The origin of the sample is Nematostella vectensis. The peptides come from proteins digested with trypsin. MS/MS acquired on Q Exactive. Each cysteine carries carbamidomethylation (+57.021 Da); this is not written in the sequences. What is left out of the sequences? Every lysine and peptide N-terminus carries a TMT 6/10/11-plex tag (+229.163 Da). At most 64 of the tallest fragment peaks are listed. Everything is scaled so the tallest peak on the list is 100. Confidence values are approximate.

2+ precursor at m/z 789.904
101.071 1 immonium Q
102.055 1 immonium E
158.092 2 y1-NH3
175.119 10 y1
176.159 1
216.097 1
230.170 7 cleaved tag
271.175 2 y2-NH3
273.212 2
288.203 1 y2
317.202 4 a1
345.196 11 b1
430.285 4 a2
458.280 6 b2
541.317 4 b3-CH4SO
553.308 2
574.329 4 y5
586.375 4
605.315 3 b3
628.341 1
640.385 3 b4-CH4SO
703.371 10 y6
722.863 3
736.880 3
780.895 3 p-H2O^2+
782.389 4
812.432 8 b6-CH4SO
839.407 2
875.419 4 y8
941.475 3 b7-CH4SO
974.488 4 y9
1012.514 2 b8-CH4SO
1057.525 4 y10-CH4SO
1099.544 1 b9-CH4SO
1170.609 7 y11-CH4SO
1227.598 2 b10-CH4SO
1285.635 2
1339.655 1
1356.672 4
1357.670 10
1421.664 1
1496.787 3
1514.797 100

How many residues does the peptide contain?
12 residues in total.

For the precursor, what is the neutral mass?
1577.793 Da, calculated as (m/z − 1.00728) × 2.

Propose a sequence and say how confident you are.
DLM(+15.99)VGDEASQLR (0.99)

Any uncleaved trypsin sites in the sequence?
Missed cleavages: none.

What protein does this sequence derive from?
Uncharacterized protein (NEMVEDRAFT_v1g186733, A7S7W1), residues 54 to 65.

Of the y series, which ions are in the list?
y1, y2, y5, y6, y8 and y9.